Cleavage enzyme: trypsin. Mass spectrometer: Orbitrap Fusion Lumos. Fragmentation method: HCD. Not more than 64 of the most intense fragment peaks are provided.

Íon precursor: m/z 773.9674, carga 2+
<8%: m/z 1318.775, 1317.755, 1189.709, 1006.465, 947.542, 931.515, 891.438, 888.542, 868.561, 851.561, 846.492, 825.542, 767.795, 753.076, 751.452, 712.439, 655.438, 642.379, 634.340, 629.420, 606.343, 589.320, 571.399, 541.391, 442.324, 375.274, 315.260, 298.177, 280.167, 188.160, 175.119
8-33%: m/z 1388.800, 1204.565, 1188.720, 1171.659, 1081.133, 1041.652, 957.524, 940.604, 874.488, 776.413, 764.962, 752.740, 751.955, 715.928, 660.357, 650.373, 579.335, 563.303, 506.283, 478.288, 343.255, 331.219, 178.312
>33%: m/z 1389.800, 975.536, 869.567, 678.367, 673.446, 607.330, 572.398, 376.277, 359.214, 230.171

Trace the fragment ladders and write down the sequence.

Neutral precursor mass: 1545.920 Da, from m/z 773.9674 at charge 2+.

y-ion ladder, read starting at the C-terminus, from H2O plus a proton (19.018):
y1 376.277: +357.259 = K(+229.16)
y3 572.398: +196.121 = a gap, perhaps P + V
y4 673.446: +101.048 = T
y6 869.567: +196.121 = a gap, perhaps P + V
y7 940.604: +71.037 = A
y8 1041.652: +101.048 = T
y9 1188.720: +147.068 = F
Going from the last y ion to the whole peptide (MH+): 358.21 = E with the terminal +229.16

Stepping through the b ions from the N-terminus, beginning from a proton (1.007):
b1 359.214: +358.207 = E with the terminal +229.16
b2 506.283: +147.069 = F
b3 607.330: +101.047 = T
b4 678.367: +71.037 = A
b6 874.488: +196.121 = a gap, perhaps P + V
b7 975.536: +101.048 = T
b9 1171.659: +196.123 = a gap, perhaps P + V
MH+ less water exceeds the last b ion by 357.26, corresponding to K(+229.16)

Sequence with mass gaps: [TMT6plex]-EFTA[196.121]T[196.123]K[TMT6plex].

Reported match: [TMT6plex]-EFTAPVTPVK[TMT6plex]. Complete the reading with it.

PV accounts for the 196.121 gap (calc. 196.121).
PV accounts for the 196.123 gap (calc. 196.121).
The whole peptide comes to 1545.917 Da, against 1545.920 measured.

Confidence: 99%
Fragment annotation:
- y1 +K[TMT6plex], 376.277
- y3 +PV, 572.398
- y4 +T, 673.446
- y6 +PV, 869.567
- y7 +A, 940.604
- y8 +T, 1041.652
- y9 +F, 1188.720
- b1 +[TMT6plex]-E, 359.214
- b2 +F, 506.283
- b3 +T, 607.330
- b4 +A, 678.367
- b6 +PV, 874.488
- b7 +T, 975.536
- b9 +PV, 1171.659
- y4-H2O, 655.438
- y6-H2O, 851.561
- b3-H2O, 589.320
- b4-H2O, 660.357
- b7-H2O, 957.524
- a1, 331.219
- a2, 478.288
- a3, 579.335
- a4, 650.373
- a6, 846.492
- a7, 947.542
- precursor-H2O++, 764.962
- internal PVT-H2O, 280.167
- internal PVT, 298.177
- cleaved tag, 230.171
Looks chimeric with: [TMT6plex]-LPTDDGLTAQMR, 2+, precursor 773.91. Ions: y1 175.119, y7 776.413, y8 891.438, y9 1006.465, y11 1204.565